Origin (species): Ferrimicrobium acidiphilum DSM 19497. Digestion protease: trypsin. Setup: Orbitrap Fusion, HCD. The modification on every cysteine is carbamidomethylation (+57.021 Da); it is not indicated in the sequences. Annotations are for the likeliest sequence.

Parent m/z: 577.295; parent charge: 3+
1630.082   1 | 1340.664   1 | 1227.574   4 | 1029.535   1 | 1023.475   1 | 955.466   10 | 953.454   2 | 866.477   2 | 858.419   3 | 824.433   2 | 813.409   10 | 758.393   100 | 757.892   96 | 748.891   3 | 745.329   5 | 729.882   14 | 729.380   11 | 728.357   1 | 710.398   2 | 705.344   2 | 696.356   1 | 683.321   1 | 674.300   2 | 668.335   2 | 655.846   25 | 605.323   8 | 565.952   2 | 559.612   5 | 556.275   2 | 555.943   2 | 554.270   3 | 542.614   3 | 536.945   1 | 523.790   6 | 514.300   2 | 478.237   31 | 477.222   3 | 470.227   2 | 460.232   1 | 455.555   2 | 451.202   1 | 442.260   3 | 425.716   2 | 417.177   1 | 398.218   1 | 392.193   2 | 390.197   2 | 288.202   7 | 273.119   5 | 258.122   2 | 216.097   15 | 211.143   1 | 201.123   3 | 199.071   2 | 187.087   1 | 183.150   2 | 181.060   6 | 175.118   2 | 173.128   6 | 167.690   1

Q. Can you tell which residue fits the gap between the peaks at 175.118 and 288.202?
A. Delta = 113.084; match: leucine or isoleucine (L/I) (residue mass 113.084).

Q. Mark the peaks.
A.
- y1 +R, 175.12
- y2 +I, 288.20
- y4 +PE, 514.30
- y8^2, 442.26
- y9^2 +Y, 523.79
- y10^2 +Y, 605.32
- y11^2 +T, 655.85
- y12^2 +F, 729.38
- y13^2 +G, 757.89
- b2 +SQ, 216.10
- b3 +G, 273.12
- y6-NH3, 710.40
- y8-NH3, 866.48
- y9-NH3, 1029.54
- y13-H2O^2, 748.89
- y14-NH3^2, 813.41
- b2-NH3, 199.07
- y12^2 isotope, 729.88
- y13^2 isotope, 758.39

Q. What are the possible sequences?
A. SQGFTYYGVGRPEIR, 0.99

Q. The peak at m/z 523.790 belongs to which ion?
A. The signal at m/z 523.790 is annotated y9^2: the last 9 residues (YGVGRPEIR), charge 2+.

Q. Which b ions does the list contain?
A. b2 and b3.

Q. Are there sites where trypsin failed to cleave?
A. The peptide contains none.